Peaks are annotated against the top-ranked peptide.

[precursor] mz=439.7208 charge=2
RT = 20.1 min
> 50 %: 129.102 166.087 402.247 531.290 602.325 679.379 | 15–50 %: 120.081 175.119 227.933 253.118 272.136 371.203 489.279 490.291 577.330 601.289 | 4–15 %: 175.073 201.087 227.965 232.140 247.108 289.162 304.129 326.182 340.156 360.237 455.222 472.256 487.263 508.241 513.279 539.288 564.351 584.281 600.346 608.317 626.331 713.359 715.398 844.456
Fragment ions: y(1) = 166.087; imm(F) = 120.081; y(2) = 253.118; b(4) = 371.203; b(6) = 539.288; b(7)-H2O = 608.317; b(8) = 713.359; b(7) = 626.331; y(5) = 508.241
Best candidate: AKGNPASSF, 98%
PTMs: none
Monoisotopic mass: 877.4294 Da
Precursor mass error: -2.7 ppm
Measured neutral mass: 877.427 Da
Specificity: one end was not made by the enzyme
Residues whose order the peaks leave open: A1-N4, P5-A6

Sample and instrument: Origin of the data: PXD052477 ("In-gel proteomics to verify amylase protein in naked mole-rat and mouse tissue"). Species listed for the study: Mus musculus and Heterocephalus glaber. The study asks how naked mole-rat hearts handle glycogen under anoxia and whether amylase protein is present in naked mole-rat and mouse organs. Heart, liver and brain homogenates from both species were separated by SDS-PAGE, and bands in the expected amylase size ranges were excised and analysed by proteomics to verify amylase. Recorded for this sample: extract: in-gel tryptic digest. Proteins were proteolysed with trypsin. Spectra were recorded on Orbitrap Exploris 480 using HCD fragmentation.